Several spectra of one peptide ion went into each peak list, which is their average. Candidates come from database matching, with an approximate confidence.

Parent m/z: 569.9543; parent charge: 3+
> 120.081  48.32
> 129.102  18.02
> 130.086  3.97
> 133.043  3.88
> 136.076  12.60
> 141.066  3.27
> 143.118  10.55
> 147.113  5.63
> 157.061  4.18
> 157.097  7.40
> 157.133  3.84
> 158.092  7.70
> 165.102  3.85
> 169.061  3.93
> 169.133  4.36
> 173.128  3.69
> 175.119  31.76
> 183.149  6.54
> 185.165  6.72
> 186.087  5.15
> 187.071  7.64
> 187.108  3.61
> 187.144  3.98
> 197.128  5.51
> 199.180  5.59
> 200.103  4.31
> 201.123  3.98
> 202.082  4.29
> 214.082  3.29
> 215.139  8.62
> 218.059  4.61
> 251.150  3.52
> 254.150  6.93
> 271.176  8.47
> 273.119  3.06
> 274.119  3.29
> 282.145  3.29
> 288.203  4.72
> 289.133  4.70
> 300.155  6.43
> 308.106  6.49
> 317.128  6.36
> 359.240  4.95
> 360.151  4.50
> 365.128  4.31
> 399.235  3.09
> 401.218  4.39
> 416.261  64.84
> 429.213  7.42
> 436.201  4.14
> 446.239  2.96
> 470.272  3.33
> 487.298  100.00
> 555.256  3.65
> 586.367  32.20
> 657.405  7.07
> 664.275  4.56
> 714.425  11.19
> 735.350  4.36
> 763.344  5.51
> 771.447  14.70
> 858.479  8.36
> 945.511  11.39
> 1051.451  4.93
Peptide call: EGIFC(cam)GVSSGGAVAGALR
Reliability: 0.99
Modified residues: carbamidomethylation on C5
Theoretical neutral mass: 1706.8410 Da
Intensity explained: 78%
Protein: Cysteine synthase B (cysM, P16703)
Location: 248-265
Organism: Escherichia coli
Residues the ladder does not order: E1-G2, F4-G6
Peak identities: immonium F 120.081; int. GV-CO 129.102; immonium C(cam) 133.043; int. GV 157.097; y1-NH3 158.092; b2-H2O 169.061; y1 175.119; int. GGA 186.087; b2 187.071; int. VS 187.108; int. AGA 200.103; int. SGG 202.082; int. C(cam)G 218.059; y2-NH3 271.176; int. SGGA 273.119; b3-H2O 282.145; y2 288.203; b3 300.155; int. FC(cam) 308.106; int. C(cam)GV 317.128; y3 359.240; int. FC(cam)G 365.128; y4-NH3 399.235; y4 416.261; b4-H2O 429.213; y5-NH3 470.272; y5 487.298; y6 586.367; y7 657.405; b6 664.275; y8 714.425; a7 735.350; b7 763.344; y9 771.447; y10 858.479; y11 945.511; b11 1051.451

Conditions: The biological material was derived from Escherichia coli. Fragmentation | HCD.